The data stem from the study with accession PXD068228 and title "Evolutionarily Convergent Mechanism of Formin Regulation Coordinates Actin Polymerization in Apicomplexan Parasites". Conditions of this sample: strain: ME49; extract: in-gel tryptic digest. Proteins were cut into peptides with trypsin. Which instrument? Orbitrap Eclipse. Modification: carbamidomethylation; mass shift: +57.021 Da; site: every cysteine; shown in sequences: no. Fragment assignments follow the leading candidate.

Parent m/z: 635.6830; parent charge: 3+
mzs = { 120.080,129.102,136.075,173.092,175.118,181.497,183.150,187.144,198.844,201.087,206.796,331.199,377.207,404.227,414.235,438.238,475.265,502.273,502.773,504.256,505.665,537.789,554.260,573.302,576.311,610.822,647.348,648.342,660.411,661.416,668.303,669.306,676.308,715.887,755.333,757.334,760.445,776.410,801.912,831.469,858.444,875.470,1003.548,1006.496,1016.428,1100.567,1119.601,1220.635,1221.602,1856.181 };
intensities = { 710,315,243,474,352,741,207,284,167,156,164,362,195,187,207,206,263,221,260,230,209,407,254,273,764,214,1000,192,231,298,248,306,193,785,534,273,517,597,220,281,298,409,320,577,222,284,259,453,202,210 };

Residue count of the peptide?
It contains 21 residues.

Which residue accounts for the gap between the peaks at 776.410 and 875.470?
The two peaks differ by 99.060; this matches valine (V), residue mass 99.068.

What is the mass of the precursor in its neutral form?
A neutral mass of 1904.027 Da follows from (m/z − 1.00728) × 3.

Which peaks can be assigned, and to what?
y1 +R = 175.118 | y4 +AAS = 404.227 | y5 +A = 475.265 | y6 +T = 576.311 | y7 +A = 647.348 | y8 +L = 760.445 | y9 +A = 831.469 | b9 = 776.410 | b10 +V = 875.470 | b10^2 = 438.238 | b11 +Q = 1003.548 | b11^2 = 502.273 | b12^2 +A = 537.789 | b13^2 +A = 573.302 | b16^2 +LAT = 715.887 | b11^2+i = 502.773

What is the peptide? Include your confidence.
- SAPAHAVAAVQAALATAAASR (prob. 99%)